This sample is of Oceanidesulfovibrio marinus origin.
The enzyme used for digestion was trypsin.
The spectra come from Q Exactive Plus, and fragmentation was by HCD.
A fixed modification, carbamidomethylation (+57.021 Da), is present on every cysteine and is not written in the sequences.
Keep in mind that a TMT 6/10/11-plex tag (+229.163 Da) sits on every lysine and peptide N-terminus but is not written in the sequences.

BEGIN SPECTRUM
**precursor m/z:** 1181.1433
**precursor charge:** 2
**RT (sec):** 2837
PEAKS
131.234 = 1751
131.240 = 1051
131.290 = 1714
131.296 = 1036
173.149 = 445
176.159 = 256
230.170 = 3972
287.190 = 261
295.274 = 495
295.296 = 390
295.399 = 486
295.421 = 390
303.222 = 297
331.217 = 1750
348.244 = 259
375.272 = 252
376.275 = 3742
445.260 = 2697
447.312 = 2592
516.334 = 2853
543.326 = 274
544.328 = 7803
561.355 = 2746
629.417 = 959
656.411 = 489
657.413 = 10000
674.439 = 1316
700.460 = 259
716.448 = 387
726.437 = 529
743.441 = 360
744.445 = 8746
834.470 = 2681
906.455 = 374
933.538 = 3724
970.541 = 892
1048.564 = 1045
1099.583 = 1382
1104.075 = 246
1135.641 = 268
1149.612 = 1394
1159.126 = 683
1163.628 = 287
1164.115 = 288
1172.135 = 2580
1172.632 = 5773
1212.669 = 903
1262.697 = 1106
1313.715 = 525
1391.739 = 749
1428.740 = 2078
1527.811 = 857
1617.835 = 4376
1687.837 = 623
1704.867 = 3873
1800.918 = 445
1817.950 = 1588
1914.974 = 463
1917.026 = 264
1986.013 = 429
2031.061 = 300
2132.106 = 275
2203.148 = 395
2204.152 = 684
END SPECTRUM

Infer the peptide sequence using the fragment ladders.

For the precursor at m/z 1181.1433 in charge state 2+, the neutral mass is 2360.272 Da.

The y ladder begins at 19.018 (water plus a proton) and is read from the C-terminus:
y1 376.275: +357.257 = K(+229.16)
y2 447.312: +71.037 = A
y3 561.355: +114.043 = N
y4 674.439: +113.084 = L/I
y5 834.470: +160.031 = C(+57.02)
y6 933.538: +99.068 = V
y7 1048.564: +115.026 = D
y8 1149.612: +101.048 = T
y9 1262.697: +113.085 = L/I
y10 1391.739: +129.042 = E
y12 1617.835: +226.096 = tentatively E + P, order unknown
y13 1704.867: +87.032 = S
y14 1817.950: +113.083 = L/I
y15 1917.026: +99.076 = V
y16 2031.061: +114.035 = N
From the last y ion to the whole peptide (MH+): 330.22 = T with the terminal +229.16

b ions, from the N-terminus, starting at a proton (1.007):
b1 331.217: +330.210 = T with the terminal +229.16
b2 445.260: +114.043 = N
b3 544.328: +99.068 = V
b4 657.413: +113.085 = L/I
b5 744.445: +87.032 = S
b7 970.541: +226.096 = tentatively E + P, order unknown
b8 1099.583: +129.042 = E
b9 1212.669: +113.086 = L/I
b10 1313.715: +101.046 = T
b11 1428.740: +115.025 = D
b12 1527.811: +99.071 = V
b13 1687.837: +160.026 = C(+57.02)
b14 1800.918: +113.081 = L/I
b15 1914.974: +114.056 = N
b16 1986.013: +71.039 = A
Taking water and the last b ion from MH+ leaves 357.26 = K(+229.16)

That gives TNVLS[gap 226.096]ELTDVCLNAK; these steps do not settle the rest. L = Leu or Ile.

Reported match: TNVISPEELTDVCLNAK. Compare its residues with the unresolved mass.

226.096 = PE (calculated 226.095)
Peptide mass: 2360.266 Da (calculated).

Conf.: 99%
Matched peaks: b_4 657.413, b_5 744.445, b_3 544.328, precursor-NH3^2 1172.632, y_12 1617.835, whole tag 230.170, y_13 1704.867, y_1 376.275, y_6 933.538, a_3 516.334, y_3 561.355, b_2 445.260, y_5 834.470, y_2 447.312, precursor-H2O^2 1172.135, b_11 1428.740, b_1 331.217, y_14 1817.950, y_8 1149.612, b_8 1099.583, y_4 674.439, y_9 1262.697, y_7 1048.564, a_4 629.417, b_9 1212.669, b_7 970.541, b_12 1527.811, y_10 1391.739, b_13 1687.837, b_5-H2O 726.437, b_10 1313.715, b_15 1914.974, b_14 1800.918, b_16 1986.013, a_5 716.448, y_16 2031.061, a_1 303.222, y_15 1917.026